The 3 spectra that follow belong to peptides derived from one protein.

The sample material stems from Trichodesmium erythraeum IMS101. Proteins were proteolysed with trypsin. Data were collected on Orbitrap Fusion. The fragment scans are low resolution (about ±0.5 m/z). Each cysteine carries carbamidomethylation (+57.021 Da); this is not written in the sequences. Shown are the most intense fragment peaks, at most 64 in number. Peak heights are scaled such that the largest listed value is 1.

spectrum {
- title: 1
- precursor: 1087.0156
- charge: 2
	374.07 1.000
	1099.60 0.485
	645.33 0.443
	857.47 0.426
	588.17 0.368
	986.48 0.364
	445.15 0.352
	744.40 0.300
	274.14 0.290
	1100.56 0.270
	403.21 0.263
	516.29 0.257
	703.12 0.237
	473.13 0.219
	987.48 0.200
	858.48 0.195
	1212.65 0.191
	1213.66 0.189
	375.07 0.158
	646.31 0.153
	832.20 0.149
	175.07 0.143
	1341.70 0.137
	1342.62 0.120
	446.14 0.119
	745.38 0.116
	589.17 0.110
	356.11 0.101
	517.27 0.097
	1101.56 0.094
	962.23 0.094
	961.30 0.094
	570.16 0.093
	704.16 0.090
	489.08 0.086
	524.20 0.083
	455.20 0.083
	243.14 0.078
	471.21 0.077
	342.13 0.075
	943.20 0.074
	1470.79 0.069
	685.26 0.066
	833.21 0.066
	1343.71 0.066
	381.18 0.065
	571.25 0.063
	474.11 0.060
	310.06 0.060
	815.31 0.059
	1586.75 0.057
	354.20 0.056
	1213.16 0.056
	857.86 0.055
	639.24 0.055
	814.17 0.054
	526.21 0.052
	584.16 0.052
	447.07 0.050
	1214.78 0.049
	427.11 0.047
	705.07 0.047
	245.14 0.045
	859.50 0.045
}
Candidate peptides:
1) [-17.0265]-QDM[+15.9949]VDDEELLELVELEVR (0.99)
Labelled peaks:
175.07 → y1
274.14 → y2
356.11 → b3-H2O
374.07 → b3
375.07 → b3 13C
403.21 → y3
445.15 → a4
455.20 → b4-H2O
473.13 → b4
474.11 → b4 13C
516.29 → y4
517.27 → y4 13C
570.16 → b5-H2O
588.17 → b5
589.17 → b5 13C
645.33 → y5
646.31 → y5 13C
685.26 → b6-H2O
703.12 → b6
704.16 → b6 13C
744.40 → y6
745.38 → y6 13C
814.17 → b7-H2O
815.31 → b7-NH3
832.20 → b7
833.21 → b7 13C
857.47 → y7
943.20 → b8-H2O
961.30 → b8
986.48 → y8
987.48 → y8 13C
1099.60 → y9
1100.56 → y9 13C
1212.65 → y10
1341.70 → y11
1342.62 → y11 13C
1470.79 → y12

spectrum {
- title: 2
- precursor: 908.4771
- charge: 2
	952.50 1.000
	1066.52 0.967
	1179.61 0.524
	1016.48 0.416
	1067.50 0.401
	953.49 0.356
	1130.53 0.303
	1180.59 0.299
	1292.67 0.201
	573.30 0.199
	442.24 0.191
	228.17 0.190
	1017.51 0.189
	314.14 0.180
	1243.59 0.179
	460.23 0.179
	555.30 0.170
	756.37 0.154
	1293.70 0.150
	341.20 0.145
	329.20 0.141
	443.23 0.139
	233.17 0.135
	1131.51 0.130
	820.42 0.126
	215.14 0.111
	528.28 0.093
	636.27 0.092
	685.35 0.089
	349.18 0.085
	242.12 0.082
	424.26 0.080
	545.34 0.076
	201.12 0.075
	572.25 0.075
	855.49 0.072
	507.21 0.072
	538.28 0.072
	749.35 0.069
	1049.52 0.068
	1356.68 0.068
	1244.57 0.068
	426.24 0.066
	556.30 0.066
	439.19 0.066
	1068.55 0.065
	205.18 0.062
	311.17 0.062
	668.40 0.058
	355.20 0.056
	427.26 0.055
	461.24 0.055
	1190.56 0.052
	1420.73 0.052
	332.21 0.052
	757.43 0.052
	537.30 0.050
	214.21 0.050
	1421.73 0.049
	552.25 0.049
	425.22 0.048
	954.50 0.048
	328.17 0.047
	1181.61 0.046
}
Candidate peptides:
1) MTVQLINPVAIEQGM[+15.9949]R (0.99)
Labelled peaks:
205.18 → a2
215.14 → b2-H2O
233.17 → b2
314.14 → b3-H2O
332.21 → b3
442.24 → b4-H2O
460.23 → b4
461.24 → b4 13C
507.21 → y4
545.34 → a5
555.30 → b5-H2O
573.30 → b5
636.27 → y5
668.40 → b6-H2O
749.35 → y6
820.42 → y7
1016.48 → y9
1017.51 → y9 13C
1049.52 → b10-H2O
1130.53 → y10
1131.51 → y10 13C
1243.59 → y11
1244.57 → y11 13C
1292.67 → b12-NH3
1293.70 → b12-NH3 13C
1356.68 → y12
1420.73 → b13-NH3
1421.73 → b13-NH3 13C

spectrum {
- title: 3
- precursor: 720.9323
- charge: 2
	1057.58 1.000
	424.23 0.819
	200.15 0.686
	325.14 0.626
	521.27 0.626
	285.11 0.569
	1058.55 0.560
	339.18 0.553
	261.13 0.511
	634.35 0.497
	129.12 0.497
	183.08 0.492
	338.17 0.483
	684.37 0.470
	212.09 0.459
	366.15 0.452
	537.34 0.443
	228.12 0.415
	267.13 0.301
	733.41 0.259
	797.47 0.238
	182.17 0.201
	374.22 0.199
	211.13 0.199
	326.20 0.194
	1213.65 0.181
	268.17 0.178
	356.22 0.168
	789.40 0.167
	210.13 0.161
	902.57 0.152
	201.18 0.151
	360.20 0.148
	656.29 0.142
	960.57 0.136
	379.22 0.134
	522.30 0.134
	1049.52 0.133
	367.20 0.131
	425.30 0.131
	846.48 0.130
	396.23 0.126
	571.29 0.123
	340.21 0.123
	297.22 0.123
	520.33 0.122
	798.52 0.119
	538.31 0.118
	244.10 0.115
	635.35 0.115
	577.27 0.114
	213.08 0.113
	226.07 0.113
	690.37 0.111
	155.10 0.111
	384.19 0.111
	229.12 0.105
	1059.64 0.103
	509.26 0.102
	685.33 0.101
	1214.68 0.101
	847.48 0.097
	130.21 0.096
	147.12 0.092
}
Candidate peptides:
1) QVGVPNIVIFLNK (0.99)
Labelled peaks:
129.12 → y1-H2O
147.12 → y1
200.15 → a2
210.13 → b2-H2O
211.13 → b2-NH3
228.12 → b2
244.10 → y2-NH3
261.13 → y2
267.13 → b3-H2O
285.11 → b3
356.22 → a4 or y3-H2O
366.15 → b4-H2O
374.22 → y3
384.19 → b4
424.23 → y7 2+
521.27 → y4
522.30 → y4 13C
577.27 → b6-H2O
634.35 → y5
635.35 → y5 13C
690.37 → b7-H2O
733.41 → y6
789.40 → b8-H2O
846.48 → y7
902.57 → b9-H2O
960.57 → y8
1049.52 → b10-H2O
1057.58 → y9
1058.55 → y9 13C
1213.65 → y11
1214.68 → y11 13C

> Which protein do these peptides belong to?
Elongation factor Tu (tuf, Q118Z2).

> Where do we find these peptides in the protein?
QVGVPNIVIFLNK (125-137), QDMVDDEELLELVELEVR (138-155), MTVQLINPVAIEQGMR (374-389).

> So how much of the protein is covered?
47 out of 409 residues (11%).